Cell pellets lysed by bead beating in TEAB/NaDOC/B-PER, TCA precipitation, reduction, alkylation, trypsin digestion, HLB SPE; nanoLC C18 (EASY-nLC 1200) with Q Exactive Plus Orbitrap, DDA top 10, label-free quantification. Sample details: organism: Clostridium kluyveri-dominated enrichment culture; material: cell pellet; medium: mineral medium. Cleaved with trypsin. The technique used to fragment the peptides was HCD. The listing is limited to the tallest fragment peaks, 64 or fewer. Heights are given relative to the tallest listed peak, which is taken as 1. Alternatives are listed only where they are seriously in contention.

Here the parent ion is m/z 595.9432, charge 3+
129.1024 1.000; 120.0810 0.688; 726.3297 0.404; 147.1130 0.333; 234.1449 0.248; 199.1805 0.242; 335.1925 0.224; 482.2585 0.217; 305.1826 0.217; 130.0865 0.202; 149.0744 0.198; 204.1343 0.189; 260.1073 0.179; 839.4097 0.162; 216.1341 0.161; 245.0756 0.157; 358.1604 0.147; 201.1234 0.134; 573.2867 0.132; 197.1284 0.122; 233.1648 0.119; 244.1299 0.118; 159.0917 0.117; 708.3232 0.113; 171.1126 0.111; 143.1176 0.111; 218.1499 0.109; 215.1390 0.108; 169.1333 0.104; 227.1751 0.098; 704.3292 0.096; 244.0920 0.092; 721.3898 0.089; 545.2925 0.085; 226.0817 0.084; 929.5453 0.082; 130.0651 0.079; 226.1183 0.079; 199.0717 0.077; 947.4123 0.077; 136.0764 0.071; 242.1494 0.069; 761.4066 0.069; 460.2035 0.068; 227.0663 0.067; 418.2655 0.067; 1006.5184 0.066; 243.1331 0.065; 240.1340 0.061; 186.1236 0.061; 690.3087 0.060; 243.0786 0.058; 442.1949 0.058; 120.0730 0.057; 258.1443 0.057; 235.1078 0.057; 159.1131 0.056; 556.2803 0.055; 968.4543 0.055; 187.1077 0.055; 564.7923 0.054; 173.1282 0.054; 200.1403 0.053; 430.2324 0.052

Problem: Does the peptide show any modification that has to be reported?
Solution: The answer is no.

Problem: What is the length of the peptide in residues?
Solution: A total of 15 residues.

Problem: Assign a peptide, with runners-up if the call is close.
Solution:
* SKDEIMNEIEDFTSK (confidence 99%)

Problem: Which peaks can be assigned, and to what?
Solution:
m/z 129.1024: y1-H2O
m/z 120.0810: imm. F
m/z 726.3297: y6
m/z 147.1130: y1
m/z 234.1449: y2
m/z 335.1925: y3
m/z 482.2585: y4
m/z 130.0865: y1-NH3
m/z 839.4097: y7
m/z 216.1341: b2
m/z 358.1604: internal-DEI
m/z 573.2867: b5
m/z 708.3232: y6-H2O
m/z 704.3292: b6
m/z 545.2925: a5
m/z 947.4123: b8
m/z 460.2035: b4
m/z 442.1949: b4-H2O
m/z 968.4543: y8

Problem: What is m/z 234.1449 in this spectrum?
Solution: The peak at m/z 234.1449 is the ion y2, which here means the last 2 residues (SK), charge 1+.

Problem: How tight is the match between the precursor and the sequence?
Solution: The calculated m/z comes out at 595.9452, for an error of -3.4 ppm.